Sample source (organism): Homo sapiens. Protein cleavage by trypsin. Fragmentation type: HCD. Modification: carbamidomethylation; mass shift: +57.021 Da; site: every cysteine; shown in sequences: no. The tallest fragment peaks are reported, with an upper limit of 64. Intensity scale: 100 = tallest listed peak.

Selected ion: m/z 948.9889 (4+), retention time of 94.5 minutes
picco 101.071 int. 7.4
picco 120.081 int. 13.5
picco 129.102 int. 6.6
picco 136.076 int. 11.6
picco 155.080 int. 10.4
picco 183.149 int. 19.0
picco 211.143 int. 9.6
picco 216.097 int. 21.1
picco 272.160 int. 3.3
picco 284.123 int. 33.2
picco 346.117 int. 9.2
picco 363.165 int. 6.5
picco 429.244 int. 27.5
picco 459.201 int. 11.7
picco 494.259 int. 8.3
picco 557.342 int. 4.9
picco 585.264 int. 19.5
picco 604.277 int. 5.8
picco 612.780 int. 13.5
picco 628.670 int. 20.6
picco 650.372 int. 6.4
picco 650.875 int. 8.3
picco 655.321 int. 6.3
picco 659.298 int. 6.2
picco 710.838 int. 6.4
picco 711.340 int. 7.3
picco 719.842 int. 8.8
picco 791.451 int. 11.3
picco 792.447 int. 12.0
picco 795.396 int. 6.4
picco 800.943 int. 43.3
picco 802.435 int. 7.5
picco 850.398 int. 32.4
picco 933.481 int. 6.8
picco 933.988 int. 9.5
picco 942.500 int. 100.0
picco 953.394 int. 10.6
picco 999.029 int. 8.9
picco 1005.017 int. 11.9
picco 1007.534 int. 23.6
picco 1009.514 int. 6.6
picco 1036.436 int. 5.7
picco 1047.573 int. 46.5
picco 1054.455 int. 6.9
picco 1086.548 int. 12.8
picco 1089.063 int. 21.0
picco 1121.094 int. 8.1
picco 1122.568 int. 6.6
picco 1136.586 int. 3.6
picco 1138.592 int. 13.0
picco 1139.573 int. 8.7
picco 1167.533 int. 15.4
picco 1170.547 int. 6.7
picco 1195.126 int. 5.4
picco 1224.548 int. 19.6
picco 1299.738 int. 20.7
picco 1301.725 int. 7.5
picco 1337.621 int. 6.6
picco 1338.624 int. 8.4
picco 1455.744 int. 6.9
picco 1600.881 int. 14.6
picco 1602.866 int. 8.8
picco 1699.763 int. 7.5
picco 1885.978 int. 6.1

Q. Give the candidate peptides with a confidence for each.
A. SQGEKEMYTLGITNFPIPGEPGFPLNAIYAKPANK
Probability correct: 99%

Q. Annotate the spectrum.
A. 429.24 y4 | 557.34 y5 | 1299.74 y12 | 650.37 y12 2+ | 1600.88 y15 | 800.94 y15 2+ | 942.50 y18 2+ | 628.67 y18 3+ | 999.03 y19 2+ | 1047.57 y20 2+ | 1121.09 y21 2+ | 216.10 b2 | 659.30 b6 | 953.39 b8 | 1054.46 b9 | 1167.53 b10 | 1224.55 b11 | 612.78 b11 2+ | 1337.62 b12 | 719.84 b13 2+ | 850.40 b15 2+ | 129.10 y1-H2O | 933.99 y18-NH3 2+ | 1036.44 b9-H2O | 604.28 b11-NH3 2+ | 710.84 b13-H2O 2+ | 711.34 b13-NH3 2+ | 155.08 int. PG | 183.15 int. PI-CO | 211.14 int. PI | 272.16 int. TLG | 284.12 int. PGE | 363.17 int. TNF | 494.26 int. PIPGE | 585.26 int. PGEPGF | 101.07 immonium Q | 120.08 immonium F | 136.08 immonium Y | 650.88 y12 2+ iso1 | 1338.62 b12 iso1